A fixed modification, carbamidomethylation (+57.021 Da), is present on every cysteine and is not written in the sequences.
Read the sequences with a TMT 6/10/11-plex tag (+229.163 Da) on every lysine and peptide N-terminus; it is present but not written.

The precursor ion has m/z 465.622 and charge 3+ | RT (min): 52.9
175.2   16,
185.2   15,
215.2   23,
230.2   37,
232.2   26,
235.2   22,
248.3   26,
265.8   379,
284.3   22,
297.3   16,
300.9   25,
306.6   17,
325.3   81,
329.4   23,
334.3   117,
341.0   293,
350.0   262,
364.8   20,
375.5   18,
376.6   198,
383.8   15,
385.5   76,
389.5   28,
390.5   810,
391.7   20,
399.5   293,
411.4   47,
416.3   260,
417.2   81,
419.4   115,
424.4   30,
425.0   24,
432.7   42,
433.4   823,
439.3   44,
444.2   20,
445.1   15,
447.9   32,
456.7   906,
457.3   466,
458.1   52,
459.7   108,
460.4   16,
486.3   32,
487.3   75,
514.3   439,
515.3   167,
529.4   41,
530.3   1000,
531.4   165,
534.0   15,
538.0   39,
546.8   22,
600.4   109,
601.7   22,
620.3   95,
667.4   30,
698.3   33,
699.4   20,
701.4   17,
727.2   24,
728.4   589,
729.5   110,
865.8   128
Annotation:
530.3,y3 +PGK
667.4,y4 +H
334.3,y4++
329.4,b1 +V
487.3,b3 +TG
600.4,b4 +I
300.9,b4++
728.4,b5 +Q
364.8,b5++
865.8,b6 +H
416.3,y2-NH3
265.8,y3++ or y5+++
433.4,y2 or b6++
459.7,precursor-H2O+++
417.2,y2-NH3 13C
531.4,y3 13C
729.5,b5 13C
First choice: VTGIQHPGK (near certain, 99%)
Mods: only the fixed ones
Formula: C57[13C]8H109N15[15N]2O16
Monoisotopic mass: 1393.8447 Da
Matched intensity: 44%
Organism: Paratrimastix pyriformis
Observed mass: 1393.844 Da

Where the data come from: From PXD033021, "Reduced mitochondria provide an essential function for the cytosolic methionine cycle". Sample: Paratrimastix pyriformis. The sample: material: cells; tmt channels: differential centrifugation subcellular fractions (LOPIT). Proteins were subjected to digestion with trypsin. The measurements used Orbitrap Fusion as the mass spectrometer and CID for fragmentation. Fragment tolerance: 0.5 m/z.